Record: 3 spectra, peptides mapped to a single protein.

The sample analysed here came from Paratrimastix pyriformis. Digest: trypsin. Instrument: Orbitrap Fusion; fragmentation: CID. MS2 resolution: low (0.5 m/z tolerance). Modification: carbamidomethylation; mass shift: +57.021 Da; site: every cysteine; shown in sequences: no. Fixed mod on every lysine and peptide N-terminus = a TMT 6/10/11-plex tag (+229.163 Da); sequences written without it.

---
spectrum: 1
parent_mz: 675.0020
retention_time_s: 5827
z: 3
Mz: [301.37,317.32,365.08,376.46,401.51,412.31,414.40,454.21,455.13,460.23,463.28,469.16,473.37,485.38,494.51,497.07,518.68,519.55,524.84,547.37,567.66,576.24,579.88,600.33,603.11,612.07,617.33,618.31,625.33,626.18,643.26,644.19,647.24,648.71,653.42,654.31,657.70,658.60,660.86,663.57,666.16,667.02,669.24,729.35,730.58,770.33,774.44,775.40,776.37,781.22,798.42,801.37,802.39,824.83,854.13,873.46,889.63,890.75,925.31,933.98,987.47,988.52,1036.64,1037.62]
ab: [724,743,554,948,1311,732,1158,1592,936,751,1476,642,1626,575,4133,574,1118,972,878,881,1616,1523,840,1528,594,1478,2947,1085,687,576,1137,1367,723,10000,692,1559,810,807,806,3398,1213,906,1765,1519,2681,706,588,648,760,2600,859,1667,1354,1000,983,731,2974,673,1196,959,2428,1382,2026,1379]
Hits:
1. AIGEECFGEALYHAAR, secure
Explained peaks: 317.32 is y3; 454.21 is y4; 617.33 is y5; 801.37 is y7; 987.47 is y9; 494.51 is y9²⁺; 414.40 is b2; 600.33 is b4; 729.35 is b5; 547.37 is b8²⁺; 612.07 is b9²⁺; 647.24 is b10²⁺; 854.13 is b13²⁺; 889.63 is b14²⁺; 485.38 is y9-H2O²⁺; 776.37 is b12-H2O²⁺; 669.24 is precursor-H2O³⁺; 618.31 is y5 isotope; 988.52 is y9 isotope

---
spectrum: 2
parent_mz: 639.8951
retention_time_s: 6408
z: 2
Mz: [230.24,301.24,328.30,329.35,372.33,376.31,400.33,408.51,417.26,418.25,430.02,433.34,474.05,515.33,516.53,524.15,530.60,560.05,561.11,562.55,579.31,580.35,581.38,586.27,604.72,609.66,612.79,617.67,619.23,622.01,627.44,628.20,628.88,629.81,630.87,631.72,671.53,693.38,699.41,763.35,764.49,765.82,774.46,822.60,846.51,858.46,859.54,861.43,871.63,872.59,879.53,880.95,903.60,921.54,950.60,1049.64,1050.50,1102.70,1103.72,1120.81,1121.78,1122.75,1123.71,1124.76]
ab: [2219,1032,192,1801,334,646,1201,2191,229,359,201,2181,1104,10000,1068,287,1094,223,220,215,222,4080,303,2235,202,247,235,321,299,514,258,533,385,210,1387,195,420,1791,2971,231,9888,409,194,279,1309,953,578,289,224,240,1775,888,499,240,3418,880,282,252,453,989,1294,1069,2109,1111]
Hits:
1. VADAIFGK, secure
Explained peaks: 376.31 is y1; 433.34 is y2; 580.35 is y3; 693.38 is y4; 764.49 is y5; 879.53 is y6; 950.60 is y7; 329.35 is b1; 400.33 is b2; 515.33 is b3; 586.27 is b4; 699.41 is b5; 846.51 is b6; 903.60 is b7; 861.43 is y6-H2O; 301.24 is a1; 372.33 is a2; 671.53 is a5; 630.87 is precursor-H2O²⁺; 581.38 is y3 isotope

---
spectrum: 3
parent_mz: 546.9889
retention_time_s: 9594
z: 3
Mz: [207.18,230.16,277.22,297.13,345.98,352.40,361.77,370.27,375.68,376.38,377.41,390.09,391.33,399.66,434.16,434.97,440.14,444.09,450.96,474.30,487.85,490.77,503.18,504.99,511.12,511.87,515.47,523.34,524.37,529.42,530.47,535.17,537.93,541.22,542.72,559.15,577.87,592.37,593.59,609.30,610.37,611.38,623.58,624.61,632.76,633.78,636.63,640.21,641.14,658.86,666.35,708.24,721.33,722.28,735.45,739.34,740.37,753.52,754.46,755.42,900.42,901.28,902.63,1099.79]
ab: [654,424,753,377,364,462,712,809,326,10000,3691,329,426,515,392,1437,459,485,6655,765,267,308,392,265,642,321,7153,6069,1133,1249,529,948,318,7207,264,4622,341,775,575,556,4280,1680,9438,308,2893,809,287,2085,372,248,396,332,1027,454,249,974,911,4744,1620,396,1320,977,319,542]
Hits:
1. PLAELFESFK, secure
Explained peaks: 376.38 is y1; 523.34 is y2; 610.37 is y3; 739.34 is y4; 370.27 is y4²⁺; 640.21 is b4; 753.52 is b5; 900.42 is b6; 450.96 is b6²⁺; 515.47 is b7²⁺; 559.15 is b8²⁺; 632.76 is b9²⁺; 592.37 is y3-H2O; 721.33 is y4-H2O; 434.97 is y5-H2O²⁺; 735.45 is b5-H2O; 623.58 is b9-H2O²⁺; 541.22 is precursor-H2O³⁺; 524.37 is y2 isotope; 611.38 is y3 isotope; 641.14 is b4 isotope; 722.28 is y4-H2O isotope; 754.46 is b5 isotope; 901.28 is b6 isotope

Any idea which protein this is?
Clathrin heavy chain (PAPYR_10260, A0ABQ8U846).